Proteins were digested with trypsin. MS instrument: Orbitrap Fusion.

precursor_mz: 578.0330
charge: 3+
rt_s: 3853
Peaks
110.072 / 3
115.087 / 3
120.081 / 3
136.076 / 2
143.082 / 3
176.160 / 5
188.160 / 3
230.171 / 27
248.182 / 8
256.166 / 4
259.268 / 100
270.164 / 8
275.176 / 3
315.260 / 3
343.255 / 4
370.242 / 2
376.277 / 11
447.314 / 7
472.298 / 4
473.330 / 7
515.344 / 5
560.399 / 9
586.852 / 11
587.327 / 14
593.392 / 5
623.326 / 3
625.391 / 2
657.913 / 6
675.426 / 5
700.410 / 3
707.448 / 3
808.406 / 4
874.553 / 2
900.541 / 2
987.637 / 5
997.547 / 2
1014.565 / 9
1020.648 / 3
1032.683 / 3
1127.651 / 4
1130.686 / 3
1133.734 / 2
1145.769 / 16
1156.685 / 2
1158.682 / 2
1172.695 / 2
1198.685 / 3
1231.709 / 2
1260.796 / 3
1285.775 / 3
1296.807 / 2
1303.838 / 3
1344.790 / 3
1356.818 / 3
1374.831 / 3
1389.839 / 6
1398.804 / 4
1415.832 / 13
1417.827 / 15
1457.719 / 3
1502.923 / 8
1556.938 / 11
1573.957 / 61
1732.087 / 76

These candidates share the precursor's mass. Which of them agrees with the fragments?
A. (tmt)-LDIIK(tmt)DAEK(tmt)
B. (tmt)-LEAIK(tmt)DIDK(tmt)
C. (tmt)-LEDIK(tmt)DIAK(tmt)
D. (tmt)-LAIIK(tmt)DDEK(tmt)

Answer: C, (tmt)-LEDIK(tmt)DIAK(tmt). Matched b and y ions: 4 for A, 6 for B, 16 for C and 4 for D.

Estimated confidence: 0.99
Labelled peaks: y1 +K(tmt) = 376.277 | y2 +A = 447.314 | y3 +I = 560.399 | y4 +D = 675.426 | y5 +K(tmt) = 1032.683 | y6 +I = 1145.769 | y7 +D = 1260.796 | y8 +E = 1389.839 | b1 +(tmt)-L = 343.255 | b2 +E = 472.298 | b3 +D = 587.327 | b4 +I = 700.410 | b6 +K(tmt)D = 1172.695 | b6^2 = 586.852 | b7 +I = 1285.775 | b8 +A = 1356.818 | a1 = 315.260 | parent = 1732.087 | tag ion = 230.171